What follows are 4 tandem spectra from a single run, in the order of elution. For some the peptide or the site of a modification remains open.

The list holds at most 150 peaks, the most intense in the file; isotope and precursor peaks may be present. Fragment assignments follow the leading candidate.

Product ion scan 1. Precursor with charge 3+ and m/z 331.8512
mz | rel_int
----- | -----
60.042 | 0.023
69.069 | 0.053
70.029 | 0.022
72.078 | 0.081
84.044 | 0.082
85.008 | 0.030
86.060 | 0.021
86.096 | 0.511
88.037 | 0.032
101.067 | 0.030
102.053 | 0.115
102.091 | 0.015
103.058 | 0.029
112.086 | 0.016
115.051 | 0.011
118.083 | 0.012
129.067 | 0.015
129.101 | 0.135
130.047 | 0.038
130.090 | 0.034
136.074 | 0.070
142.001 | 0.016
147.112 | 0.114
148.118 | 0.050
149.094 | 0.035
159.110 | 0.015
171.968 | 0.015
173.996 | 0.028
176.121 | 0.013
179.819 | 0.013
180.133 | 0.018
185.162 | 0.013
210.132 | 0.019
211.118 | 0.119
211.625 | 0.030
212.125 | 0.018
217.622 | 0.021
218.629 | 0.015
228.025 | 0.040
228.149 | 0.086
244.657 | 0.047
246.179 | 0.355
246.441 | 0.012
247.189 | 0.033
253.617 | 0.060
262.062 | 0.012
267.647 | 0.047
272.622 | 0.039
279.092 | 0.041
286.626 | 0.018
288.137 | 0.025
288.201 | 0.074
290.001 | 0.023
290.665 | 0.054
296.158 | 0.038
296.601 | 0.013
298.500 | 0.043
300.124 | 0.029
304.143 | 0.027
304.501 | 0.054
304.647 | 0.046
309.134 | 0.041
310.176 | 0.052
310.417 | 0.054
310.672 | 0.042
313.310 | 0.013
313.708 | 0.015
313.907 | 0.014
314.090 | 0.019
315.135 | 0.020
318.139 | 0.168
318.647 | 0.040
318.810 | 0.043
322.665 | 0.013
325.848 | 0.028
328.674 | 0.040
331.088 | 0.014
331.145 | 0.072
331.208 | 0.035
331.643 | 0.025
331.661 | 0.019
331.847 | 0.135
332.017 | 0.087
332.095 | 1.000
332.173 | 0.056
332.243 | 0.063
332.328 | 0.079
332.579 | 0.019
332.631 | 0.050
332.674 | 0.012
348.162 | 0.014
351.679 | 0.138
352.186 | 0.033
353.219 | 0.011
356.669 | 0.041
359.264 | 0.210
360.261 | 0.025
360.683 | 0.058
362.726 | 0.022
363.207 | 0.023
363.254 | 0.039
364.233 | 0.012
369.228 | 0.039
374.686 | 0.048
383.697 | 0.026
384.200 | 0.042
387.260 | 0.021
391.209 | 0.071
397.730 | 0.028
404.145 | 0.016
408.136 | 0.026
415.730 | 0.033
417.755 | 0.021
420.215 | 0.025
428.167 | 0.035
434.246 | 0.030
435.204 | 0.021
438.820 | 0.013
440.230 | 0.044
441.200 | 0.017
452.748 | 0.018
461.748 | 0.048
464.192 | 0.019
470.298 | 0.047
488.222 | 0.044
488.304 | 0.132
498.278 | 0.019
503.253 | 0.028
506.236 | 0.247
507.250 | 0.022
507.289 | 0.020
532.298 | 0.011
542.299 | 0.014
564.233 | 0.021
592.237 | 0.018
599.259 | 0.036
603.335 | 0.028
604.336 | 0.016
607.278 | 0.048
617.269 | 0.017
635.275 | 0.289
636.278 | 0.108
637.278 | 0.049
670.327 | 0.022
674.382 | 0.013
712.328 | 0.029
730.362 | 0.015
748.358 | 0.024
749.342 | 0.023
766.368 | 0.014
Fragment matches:
147.112,y1 +K
246.179,y2 +V
359.264,y3 +I
180.133,y3(2+)
488.304,y4 +E
244.657,y4(2+)
310.176,y5(2+) +M
506.236,b4
635.275,b5 +E
318.139,b5(2+)
748.358,b6 +I
374.686,b6(2+)
129.101,y1-H2O
470.298,y4-H2O
488.222,b4-H2O
617.269,b5-H2O
730.362,b6-H2O
325.848,precursor-H2O(3+)
72.078,imm(V)
84.044,imm(E-H2O)
86.096,imm(L/I)
102.053,imm(E)
103.058,imm(E) M+1
636.278,b5 M+1
637.278,b5 M+2
Plausible peptides: {"KM(ox)VMEIVK": "50%", "KMVM(ox)EIVK": "25%"}
The fragments leave the site open.

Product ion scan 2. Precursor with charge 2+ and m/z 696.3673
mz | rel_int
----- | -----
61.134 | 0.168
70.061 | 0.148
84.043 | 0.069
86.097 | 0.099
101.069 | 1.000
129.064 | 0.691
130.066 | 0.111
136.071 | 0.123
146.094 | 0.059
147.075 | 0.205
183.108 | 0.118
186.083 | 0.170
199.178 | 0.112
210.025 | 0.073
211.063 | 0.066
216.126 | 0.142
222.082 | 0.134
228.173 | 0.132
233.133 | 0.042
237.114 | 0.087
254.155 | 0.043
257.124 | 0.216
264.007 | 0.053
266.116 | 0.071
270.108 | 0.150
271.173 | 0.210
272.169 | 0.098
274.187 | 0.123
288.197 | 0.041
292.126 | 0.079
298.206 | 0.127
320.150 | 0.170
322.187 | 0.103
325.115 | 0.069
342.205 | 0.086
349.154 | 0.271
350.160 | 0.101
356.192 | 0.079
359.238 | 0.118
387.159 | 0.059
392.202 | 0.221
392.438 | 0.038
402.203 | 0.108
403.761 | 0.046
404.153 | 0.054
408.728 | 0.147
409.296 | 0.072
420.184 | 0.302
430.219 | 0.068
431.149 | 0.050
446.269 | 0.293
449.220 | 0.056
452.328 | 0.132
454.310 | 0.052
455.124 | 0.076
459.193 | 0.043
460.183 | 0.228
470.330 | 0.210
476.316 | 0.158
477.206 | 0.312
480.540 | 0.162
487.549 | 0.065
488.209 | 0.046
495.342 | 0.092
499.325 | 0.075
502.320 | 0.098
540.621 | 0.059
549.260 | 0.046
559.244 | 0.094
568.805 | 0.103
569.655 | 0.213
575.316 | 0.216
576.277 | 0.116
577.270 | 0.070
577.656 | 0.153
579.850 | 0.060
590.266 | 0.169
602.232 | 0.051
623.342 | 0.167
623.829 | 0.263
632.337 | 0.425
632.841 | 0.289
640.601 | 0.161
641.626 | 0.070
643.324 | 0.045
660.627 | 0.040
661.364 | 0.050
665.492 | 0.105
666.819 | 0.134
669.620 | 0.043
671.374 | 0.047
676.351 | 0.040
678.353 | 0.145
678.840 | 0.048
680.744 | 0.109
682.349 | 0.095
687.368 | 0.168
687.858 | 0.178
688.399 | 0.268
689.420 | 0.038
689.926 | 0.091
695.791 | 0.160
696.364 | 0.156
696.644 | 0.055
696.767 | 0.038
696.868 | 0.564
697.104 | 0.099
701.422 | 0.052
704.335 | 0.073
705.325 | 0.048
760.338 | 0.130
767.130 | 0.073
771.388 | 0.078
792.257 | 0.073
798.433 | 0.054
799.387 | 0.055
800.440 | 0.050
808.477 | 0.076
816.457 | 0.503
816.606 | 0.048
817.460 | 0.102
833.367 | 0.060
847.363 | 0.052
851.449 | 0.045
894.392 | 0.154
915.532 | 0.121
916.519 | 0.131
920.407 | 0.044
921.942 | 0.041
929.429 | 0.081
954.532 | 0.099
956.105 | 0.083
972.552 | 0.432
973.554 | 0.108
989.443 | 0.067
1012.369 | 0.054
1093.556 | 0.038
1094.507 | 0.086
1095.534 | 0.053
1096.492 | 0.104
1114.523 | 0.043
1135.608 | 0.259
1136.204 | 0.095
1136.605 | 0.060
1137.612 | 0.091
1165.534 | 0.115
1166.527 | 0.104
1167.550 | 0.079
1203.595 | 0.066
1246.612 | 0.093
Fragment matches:
288.197,y2 +LR
359.238,y3 +A
446.269,y4 +S
575.316,y5 +E
688.399,y6 +I
816.457,y7 +Q
408.728,y7(2+)
915.532,y8 +V
972.552,y9 +G
1135.608,y10 +Y
632.337,y11(2+) +Q
129.064,b2 +GA
257.124,b3 +Q
420.184,b4 +Y
477.206,b5 +G
576.277,b6 +V
704.335,b7 +Q
271.173,y2-NH3
671.374,y6-NH3
798.433,y7-H2O
954.532,y9-H2O
623.342,y11-H2O(2+)
623.829,y11-NH3(2+)
459.193,b5-H2O
460.183,b5-NH3
559.244,b6-NH3
929.429,b9-NH3
101.069,a2
687.368,precursor-H2O(2+)
687.858,precursor-NH3(2+)
696.364,precursor(2+)
86.097,imm(L/I)
130.066,b2 M+1
632.841,y11(2+) M+1
817.460,y7 M+1
973.554,y9 M+1
1136.605,y10 M+1
Plausible peptides: {"GAQYGVQIESALR": "99%"}

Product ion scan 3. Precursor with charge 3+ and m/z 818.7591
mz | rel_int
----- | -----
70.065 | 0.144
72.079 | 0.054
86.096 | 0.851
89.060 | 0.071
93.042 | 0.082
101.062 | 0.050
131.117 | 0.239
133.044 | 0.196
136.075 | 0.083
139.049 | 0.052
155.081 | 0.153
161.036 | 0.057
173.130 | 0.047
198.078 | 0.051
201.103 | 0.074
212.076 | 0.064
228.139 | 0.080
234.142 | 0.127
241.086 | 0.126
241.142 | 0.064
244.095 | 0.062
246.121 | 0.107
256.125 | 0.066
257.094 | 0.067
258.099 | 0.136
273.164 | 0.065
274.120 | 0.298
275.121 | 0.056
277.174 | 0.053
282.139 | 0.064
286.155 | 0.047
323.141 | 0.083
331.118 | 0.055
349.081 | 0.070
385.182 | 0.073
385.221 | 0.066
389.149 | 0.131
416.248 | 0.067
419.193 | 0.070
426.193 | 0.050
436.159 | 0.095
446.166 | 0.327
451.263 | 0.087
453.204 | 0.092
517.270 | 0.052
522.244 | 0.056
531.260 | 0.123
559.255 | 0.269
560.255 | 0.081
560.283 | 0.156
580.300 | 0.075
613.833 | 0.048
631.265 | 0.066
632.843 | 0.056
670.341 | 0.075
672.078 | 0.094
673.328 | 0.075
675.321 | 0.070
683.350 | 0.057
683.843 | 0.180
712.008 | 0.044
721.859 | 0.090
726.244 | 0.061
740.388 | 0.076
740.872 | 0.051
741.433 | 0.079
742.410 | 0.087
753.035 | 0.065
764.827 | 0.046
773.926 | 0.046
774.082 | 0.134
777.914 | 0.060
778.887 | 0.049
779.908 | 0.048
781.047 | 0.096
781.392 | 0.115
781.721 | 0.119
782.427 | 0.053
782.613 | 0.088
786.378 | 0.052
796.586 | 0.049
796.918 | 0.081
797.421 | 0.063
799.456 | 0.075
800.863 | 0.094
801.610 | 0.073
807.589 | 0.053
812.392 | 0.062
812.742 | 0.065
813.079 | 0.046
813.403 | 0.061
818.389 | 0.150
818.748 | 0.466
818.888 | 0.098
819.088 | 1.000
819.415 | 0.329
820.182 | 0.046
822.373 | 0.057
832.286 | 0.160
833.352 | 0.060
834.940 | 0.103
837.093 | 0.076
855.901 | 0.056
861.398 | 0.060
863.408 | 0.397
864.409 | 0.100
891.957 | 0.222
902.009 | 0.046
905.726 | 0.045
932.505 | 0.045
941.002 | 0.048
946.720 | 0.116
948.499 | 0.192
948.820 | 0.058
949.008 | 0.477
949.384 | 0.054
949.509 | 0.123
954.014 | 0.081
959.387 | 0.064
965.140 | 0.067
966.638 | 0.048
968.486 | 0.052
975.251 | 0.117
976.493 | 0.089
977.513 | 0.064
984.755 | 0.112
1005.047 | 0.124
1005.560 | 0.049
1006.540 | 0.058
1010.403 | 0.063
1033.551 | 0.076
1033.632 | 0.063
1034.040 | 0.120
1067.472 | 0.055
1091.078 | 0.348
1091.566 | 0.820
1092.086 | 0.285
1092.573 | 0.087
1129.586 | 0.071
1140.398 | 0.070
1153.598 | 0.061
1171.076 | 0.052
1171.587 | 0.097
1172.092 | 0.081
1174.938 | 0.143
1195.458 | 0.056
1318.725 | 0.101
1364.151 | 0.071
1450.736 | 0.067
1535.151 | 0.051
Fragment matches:
234.142,y2 +SK
863.408,y9
976.493,y10 +I
721.859,y14(2+)
834.940,y16(2+) +LL
891.957,y17(2+) +N
948.499,y18(2+) +L
1005.047,y19(2+) +I
1033.551,y20(2+) +G
1091.078,y21(2+) +D
1171.076,y22(2+) +C(cam)
274.120,b2 +IC(cam)
389.149,b3 +D
446.166,b4 +G
559.255,b5 +I
786.378,b7 +LN
683.350,b12(2+)
531.260,a5
812.742,precursor-H2O(3+)
451.263,internal-SHLI
70.065,imm(P)
86.096,imm(L/I)
133.044,imm(C(cam))
275.121,b2 M+1
560.255,b5 M+1
813.079,precursor-H2O(3+) M+1
864.409,y9 M+1
1171.587,y22(2+) M+1
1172.092,y22(2+) M+2
Plausible peptides: {"IC(cam)DGILNLLESHLIPSASSAESK": "99%"}

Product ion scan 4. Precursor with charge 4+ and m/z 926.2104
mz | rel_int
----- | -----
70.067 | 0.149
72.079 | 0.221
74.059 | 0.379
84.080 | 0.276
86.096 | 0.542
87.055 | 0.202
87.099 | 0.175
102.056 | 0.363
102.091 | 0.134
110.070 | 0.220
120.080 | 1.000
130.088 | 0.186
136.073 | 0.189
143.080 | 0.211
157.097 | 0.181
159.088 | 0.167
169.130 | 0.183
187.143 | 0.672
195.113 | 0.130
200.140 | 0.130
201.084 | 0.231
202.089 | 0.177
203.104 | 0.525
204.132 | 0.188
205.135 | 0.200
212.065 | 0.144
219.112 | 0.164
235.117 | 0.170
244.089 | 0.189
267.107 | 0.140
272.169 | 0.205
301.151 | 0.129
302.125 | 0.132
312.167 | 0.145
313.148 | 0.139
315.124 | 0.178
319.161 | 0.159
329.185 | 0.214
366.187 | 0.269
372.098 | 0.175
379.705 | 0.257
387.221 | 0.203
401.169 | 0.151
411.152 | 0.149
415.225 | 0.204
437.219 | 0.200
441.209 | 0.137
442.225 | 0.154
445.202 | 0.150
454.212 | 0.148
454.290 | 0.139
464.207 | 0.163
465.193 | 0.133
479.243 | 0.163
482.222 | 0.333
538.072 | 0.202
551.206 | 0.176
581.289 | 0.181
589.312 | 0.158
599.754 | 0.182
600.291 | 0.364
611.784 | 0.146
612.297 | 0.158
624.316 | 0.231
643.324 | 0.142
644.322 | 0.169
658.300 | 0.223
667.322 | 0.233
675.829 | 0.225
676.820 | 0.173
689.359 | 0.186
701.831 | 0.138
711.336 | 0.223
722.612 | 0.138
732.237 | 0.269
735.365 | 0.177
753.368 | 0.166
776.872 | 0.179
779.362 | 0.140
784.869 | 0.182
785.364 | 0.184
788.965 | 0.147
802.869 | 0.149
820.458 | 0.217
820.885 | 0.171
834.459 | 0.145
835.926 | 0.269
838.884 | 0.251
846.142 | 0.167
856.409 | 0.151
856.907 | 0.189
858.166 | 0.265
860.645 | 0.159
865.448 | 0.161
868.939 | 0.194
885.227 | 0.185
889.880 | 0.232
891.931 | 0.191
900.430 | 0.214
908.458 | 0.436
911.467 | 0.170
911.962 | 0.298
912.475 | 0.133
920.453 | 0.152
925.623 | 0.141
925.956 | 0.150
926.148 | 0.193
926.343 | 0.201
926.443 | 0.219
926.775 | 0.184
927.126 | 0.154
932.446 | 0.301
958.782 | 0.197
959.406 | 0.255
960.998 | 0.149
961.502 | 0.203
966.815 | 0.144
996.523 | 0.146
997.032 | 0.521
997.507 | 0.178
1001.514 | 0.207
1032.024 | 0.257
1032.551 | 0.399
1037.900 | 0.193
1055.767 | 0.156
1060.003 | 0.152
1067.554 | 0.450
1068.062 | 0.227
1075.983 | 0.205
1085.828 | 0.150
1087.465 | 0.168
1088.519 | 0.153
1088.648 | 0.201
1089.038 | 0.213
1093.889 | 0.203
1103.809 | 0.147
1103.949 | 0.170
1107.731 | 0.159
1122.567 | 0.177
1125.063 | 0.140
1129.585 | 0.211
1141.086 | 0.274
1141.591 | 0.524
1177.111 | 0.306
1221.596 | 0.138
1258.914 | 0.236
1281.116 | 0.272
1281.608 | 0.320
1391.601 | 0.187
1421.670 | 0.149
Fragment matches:
74.059,y1(2+) +K
204.132,y2 +G
319.161,y3 +D
482.222,y4 +Y
581.289,y5 +V
911.467,y17(2+)
960.998,y18(2+) +V
996.523,y19(2+) +A
1032.024,y20(2+) +A
1067.554,y21(2+) +A
1141.086,y22(2+) +F
203.104,b2 +TT
908.458,b8
1221.596,b11 +PSE
675.829,b12(2+) +E
1421.670,b13 +A
711.336,b13(2+)
784.869,b14(2+) +F
130.088,y1-NH3
301.151,y3-H2O
464.207,y4-H2O
465.193,y4-NH3
667.322,b12-NH3(2+)
932.446,b18-NH3(2+)
479.243,internal-LPHM
70.067,imm(P)
72.079,imm(V)
84.080,imm(K-NH3)
86.096,imm(L/I)
87.055,imm(N)
110.070,imm(H)
120.080,imm(F)
136.073,imm(Y)
785.364,b14(2+) M+1
911.962,y17(2+) M+1
961.502,y18(2+) M+1
1068.062,y21(2+) M+1
1141.591,y22(2+) M+1
Plausible peptides: {"TTNLPHMLPSEEAFAAAVSALGIENKDDVVVYDGK": "90%"}

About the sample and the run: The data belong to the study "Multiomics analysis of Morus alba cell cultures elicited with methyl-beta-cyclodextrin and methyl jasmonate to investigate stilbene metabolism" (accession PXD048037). Species of origin: Morus alba. Morus alba cell suspension cultures were elicited with methyl-beta-cyclodextrin plus methyl jasmonate to study stilbene biosynthesis. Elicited and control cultures were sampled over a time course, and label-free proteomics was run at 24, 48 and 72 hours alongside RNA-seq used to reannotate the genome. The sample: material: suspension culture cells; extract: total protein, phenol extraction, tryptic digest. The sample was digested using trypsin. For these measurements the instrument was 6550 iFunnel Q-TOF LC/MS and fragmentation was done by CID.